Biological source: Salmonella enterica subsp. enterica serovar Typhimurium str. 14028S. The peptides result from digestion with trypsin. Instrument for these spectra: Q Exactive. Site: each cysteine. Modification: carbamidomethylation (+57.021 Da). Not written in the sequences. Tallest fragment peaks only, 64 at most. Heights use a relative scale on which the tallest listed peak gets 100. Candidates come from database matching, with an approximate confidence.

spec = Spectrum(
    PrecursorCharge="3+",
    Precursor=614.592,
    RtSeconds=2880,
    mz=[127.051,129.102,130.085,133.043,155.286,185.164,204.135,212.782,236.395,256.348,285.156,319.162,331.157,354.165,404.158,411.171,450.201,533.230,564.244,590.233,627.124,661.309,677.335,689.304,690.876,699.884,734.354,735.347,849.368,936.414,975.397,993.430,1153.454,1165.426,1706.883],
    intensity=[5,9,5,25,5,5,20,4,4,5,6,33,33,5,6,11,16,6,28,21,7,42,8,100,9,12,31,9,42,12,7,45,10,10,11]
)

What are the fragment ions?
204.135 y2, 319.162 y3, 450.201 y4, 564.244 y5, 677.335 y6, 734.354 y7, 849.368 y8, 936.414 y9, 993.430 y10, 1153.454 y11, 590.233 b5, 689.304 b6, 1165.426 b11, 129.102 y1-H2O, 130.085 y1-NH3, 661.309 a6, 285.156 internal-GLN, 404.158 internal-VCGS, 133.043 imm C(cam)

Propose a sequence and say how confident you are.
SCREGVCGSDGLNMN(deam)GK
How sure: near certain
Alternative assignments: nothing close